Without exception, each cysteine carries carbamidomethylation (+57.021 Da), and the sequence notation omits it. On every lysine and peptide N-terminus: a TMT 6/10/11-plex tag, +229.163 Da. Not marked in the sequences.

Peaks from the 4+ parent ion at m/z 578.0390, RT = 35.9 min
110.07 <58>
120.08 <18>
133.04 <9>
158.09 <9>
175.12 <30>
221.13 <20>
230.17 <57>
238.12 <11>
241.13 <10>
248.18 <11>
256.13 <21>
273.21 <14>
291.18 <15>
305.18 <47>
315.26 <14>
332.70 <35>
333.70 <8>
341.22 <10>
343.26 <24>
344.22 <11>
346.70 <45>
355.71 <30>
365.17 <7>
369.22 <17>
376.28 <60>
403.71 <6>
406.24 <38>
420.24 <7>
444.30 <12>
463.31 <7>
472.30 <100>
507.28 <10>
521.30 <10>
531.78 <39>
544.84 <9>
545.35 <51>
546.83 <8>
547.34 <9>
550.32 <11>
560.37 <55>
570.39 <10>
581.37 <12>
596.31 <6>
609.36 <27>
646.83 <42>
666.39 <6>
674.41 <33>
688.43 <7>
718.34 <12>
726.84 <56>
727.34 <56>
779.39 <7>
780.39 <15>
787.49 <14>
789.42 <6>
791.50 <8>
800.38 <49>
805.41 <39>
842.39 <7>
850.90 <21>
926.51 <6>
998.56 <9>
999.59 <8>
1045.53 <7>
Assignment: LEHTFCTETRPYNQGAR
Conf.: 99%
Precursor error: +2.1 ppm
Backbone bonds with an ion: 10 of 16
Source protein: Methylthioribose-1-phosphate isomerase (Mri1, Q9CQT1)
Location: 194-210
Observed mass: 2308.127 Da
Peak annotations:
mz,ion
110.07,H immonium
120.08,F immonium
133.04,C(cam) immonium
158.09,y1-NH3+
175.12,y1+
230.17,intact tag
305.18,b3++
315.26,a1+
343.26,b1+
346.70,b4-H2O++
355.71,b4++
420.24,b5-H2O++
444.30,a2+
472.30,b2+
531.78,y9++
581.37,a3+
596.31,y10++
609.36,b3+
646.83,y11++
726.84,y12++
727.34,y12++ isotope
800.38,y13++
805.41,y7+
842.39,y14-NH3++
850.90,y14++
1045.53,y9-NH3+

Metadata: Species listed for the study: Homo sapiens and Mus musculus. Sample conditions: method: TMT isobaric labelling, high pH reversed-phase fractionation, nanoLC-MS/MS DDA; fraction: fraction 11. Proteolysis: trypsin. Tandem mass spectra were obtained by HCD.